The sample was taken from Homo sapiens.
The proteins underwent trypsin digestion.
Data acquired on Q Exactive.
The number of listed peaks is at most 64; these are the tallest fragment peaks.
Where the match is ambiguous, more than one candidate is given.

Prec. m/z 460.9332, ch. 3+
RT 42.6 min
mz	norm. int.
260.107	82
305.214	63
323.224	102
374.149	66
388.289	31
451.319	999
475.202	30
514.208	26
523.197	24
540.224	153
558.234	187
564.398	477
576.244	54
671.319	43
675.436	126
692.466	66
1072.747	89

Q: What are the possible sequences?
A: C(cam)VNTTLQIK(tmtpro) (very strong, 99%)

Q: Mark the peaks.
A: 451.319 (y1), 564.398 (y2), 692.466 (y3), 260.107 (b2), 374.149 (b3), 475.202 (b4), 576.244 (b5), 675.436 (y3-17), 558.234 (b5-18), 671.319 (b6-18), 305.214 (whole tag)

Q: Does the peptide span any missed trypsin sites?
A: Zero missed sites.